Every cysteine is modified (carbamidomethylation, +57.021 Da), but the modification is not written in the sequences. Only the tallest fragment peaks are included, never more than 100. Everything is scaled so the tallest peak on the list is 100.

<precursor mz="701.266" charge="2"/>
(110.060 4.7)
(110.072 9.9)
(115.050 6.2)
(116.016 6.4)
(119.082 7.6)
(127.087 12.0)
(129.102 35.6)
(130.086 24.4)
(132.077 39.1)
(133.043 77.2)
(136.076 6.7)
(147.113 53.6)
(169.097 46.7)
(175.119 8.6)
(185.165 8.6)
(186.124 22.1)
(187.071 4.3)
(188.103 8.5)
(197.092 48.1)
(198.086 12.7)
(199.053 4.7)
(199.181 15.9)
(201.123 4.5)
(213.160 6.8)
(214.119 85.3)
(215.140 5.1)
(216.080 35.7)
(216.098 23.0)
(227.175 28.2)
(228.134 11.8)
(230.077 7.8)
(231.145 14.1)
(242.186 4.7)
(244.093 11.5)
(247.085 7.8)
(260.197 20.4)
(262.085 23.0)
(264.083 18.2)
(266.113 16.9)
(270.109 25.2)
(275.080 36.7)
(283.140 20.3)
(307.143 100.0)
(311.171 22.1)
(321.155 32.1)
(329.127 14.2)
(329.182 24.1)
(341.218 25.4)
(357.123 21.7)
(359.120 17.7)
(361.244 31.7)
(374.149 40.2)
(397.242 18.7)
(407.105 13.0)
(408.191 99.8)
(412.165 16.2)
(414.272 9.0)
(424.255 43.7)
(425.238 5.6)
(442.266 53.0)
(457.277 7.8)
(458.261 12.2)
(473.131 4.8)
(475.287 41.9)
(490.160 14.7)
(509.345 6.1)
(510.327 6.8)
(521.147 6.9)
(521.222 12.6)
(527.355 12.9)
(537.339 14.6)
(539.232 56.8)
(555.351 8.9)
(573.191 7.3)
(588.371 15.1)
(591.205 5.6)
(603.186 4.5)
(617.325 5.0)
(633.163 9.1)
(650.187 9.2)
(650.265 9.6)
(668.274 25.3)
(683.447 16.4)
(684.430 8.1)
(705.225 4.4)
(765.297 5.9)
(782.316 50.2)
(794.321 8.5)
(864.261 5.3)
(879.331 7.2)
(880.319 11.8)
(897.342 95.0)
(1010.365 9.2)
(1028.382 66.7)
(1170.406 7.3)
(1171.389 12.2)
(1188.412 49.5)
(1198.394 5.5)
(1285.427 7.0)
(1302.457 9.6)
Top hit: VNCMDNEMTCK
Confidence in the match: near certain
Mods: only the fixed ones; Molecular formula: C52H88N16O21S4; Monoisotopic mass: 1400.5193 Da; Bonds covered: 10 of 10; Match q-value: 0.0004; Observed mass: 1400.517 Da; Residues the ladder does not order: none
Annotation: y(2) (307.143) | y(3) (408.191) | y(7) (897.342) | b(2) (214.119) | imm C(cam) (133.043) | y(8) (1028.382) | y(4) (539.232) | y(1) (147.113) | y(6) (782.316) | y(9) (1188.412) | b(2)-NH3 (197.092) | b(3) (374.149) | int NC (275.080) | y(1)-H2O (129.102) | y(5) (668.274) | y(1)-NH3 (130.086) | int NE-CO (216.098) | int TC (262.085) | a(2) (186.124) | b(3)-NH3 (357.123) | int DNE (359.120) | int MDNE (490.160) | int CMD (407.105) | y(4)-H2O (521.222) | y(9)-NH3 (1171.389) | y(7)-NH3 (880.319) | int NE (244.093) | y(5)-H2O (650.265) | y(10) (1302.457) | y(8)-H2O (1010.365) | int NC-CO (247.085) | int DN (230.077) | y(9)-H2O (1170.406) | y(7)-H2O (879.331) | y(10)-NH3 (1285.427) | int NCMD (521.147) | y(6)-NH3 (765.297) | b(5)-NH3 (603.186)

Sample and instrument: The study covers Spodoptera frugiperda and Trichoplusia ni. Sample conditions: strain: Sf21; material: cells; extract: tryptic peptides, high pH reversed-phase prefractionated; method: MaxQuant Andromeda peak list, HCD FTMS. Cleaved with trypsin. Note that fragments of known charge are reported as if singly charged.